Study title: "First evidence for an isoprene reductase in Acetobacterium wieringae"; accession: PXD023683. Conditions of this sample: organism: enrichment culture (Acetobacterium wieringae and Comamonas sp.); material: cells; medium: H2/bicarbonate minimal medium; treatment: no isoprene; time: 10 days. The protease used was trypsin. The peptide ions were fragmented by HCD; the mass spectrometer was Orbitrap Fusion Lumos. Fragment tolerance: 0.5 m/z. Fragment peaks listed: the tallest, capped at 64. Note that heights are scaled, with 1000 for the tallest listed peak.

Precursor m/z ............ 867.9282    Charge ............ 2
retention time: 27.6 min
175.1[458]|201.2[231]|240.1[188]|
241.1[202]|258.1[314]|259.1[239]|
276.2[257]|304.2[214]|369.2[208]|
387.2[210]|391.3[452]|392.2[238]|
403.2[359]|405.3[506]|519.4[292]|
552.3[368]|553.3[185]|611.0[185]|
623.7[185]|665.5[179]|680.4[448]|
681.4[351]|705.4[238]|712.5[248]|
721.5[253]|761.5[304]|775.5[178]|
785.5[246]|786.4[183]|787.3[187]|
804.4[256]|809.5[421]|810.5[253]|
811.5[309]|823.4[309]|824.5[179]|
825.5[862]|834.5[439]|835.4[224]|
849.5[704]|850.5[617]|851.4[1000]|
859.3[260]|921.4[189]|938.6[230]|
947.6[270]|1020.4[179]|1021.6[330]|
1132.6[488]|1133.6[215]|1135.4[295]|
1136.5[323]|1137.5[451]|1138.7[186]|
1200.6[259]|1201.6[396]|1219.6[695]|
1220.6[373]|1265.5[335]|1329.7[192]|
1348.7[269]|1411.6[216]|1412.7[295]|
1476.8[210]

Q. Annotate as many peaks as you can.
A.
* 391.3 = y3
* 519.4 = y4
* 705.4 = y6
* 834.5 = y7
* 947.6 = y8
* 1132.6 = y10
* 1219.6 = y11
* 1348.7 = y12
* 811.5 = y15(2+)
* 387.2 = b4
* 721.5 = b14(2+)
* 276.2 = y2-18
* 369.2 = b4-18
* 201.2 = a2
* 859.3 = precursor-18(2+)
* 835.4 = y7 isotope
* 1133.6 = y10 isotope
* 1220.6 = y11 isotope

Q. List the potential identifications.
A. {"IDSAESGQIEADKPFK": "very strong"}

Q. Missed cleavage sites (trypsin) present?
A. No missed cleavages.

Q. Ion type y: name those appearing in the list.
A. y3, y4, y6, y7, y8, y10, y11, y12 and y15.

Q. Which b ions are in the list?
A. b4 and b14.